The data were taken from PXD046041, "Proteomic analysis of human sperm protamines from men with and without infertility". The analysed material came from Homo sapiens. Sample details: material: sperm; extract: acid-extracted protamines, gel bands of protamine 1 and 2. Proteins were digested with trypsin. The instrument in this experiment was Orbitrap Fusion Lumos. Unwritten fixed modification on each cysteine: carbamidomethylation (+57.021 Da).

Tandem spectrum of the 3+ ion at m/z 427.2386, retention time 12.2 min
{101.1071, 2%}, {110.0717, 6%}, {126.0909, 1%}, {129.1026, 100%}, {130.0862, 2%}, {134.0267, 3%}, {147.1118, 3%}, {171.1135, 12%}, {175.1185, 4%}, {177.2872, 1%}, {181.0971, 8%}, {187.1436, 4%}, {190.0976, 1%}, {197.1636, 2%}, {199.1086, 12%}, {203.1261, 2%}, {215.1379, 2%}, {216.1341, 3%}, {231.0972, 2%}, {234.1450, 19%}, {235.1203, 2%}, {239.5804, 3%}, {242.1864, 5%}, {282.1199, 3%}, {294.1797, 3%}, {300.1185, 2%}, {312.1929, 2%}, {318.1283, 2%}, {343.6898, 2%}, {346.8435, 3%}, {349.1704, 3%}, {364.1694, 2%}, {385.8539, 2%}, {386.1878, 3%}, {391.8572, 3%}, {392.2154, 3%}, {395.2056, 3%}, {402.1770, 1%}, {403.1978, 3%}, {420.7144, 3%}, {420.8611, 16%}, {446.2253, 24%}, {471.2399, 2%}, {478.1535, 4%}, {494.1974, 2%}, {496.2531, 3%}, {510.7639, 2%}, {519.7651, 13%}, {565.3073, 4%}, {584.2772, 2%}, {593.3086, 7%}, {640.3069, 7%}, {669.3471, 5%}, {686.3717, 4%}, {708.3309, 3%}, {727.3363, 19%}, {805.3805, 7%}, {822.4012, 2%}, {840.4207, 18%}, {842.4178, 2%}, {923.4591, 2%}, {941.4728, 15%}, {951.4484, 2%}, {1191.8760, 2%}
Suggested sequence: IKPTISGHPDSK (prob. 99%)
Calculated monoisotopic mass: 1278.6932 Da | Mass error: +0.6 ppm | Share of listed intensity explained: 66% | Bonds covered: 9 of 11 | Source protein: Sperm acrosome developmental regulator (SPACDR, Q8IZ16) | Location: 29-40 | Species: Homo sapiens | Residues whose order the peaks leave open: I1-K2, G7-H8
Explained peaks: 101.1071 is Imm-K; 110.0717 is Imm-H; 129.1026 is y1-H2O+; 130.0862 is y1-NH3+; 147.1118 is y1+; 216.1341 is y2-H2O+; 234.1450 is y2+; 242.1864 is b2+; 282.1199 is int(SGH); 300.1185 is int(PDS); 312.1929 is b6-NH3++; 346.8435 is y10+++; 349.1704 is y3+; 364.1694 is y7++; 395.2056 is int(ISGH); 420.7144 is y8++; 446.2253 is y4+; 471.2399 is y9++; 510.7639 is y10-H2O++; 519.7651 is y10++; 593.3086 is int(PTISGH); 640.3069 is y6+; 727.3363 is y7+; 840.4207 is y8+; 923.4591 is y9-H2O+; 941.4728 is y9+